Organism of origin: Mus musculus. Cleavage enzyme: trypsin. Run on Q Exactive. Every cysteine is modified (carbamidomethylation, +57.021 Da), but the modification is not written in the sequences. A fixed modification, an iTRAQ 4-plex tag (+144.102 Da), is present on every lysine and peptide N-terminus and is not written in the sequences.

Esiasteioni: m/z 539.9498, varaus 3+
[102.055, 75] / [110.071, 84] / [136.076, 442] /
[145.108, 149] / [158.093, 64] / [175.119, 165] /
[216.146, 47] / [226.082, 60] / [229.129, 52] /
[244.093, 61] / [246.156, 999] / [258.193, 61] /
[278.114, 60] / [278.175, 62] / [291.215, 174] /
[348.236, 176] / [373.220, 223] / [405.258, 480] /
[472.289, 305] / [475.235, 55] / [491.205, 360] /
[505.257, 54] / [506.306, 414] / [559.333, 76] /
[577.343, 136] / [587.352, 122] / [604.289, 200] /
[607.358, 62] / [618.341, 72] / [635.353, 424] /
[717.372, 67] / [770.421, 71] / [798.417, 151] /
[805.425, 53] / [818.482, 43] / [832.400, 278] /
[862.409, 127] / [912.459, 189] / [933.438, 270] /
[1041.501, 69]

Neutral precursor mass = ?
Using (m/z − 1.00728) × 3, the mass is 1616.828 Da.

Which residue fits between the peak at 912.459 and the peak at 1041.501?
Peak-to-peak difference 129.042; matches glutamate (E), residue mass 129.043.

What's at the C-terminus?
Lysine, K.

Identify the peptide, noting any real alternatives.
IN(+0.98)VYYNEATGGK 0.99

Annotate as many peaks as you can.
102.055 (imm. E) | 136.076 (imm. Y) | 145.108 (cleaved tag) | 226.082 (NE-H2O internal) | 244.093 (NE internal) | 258.193 (b1) | 278.114 (YN internal) | 291.215 (y1) | 348.236 (y2) | 373.220 (b2) | 405.258 (y3) | 472.289 (b3) | 506.306 (y4) | 559.333 (y5-H2O) | 577.343 (y5) | 607.358 (a4) | 635.353 (b4) | 770.421 (a5) | 798.417 (b5) | 912.459 (b6) | 1041.501 (b7)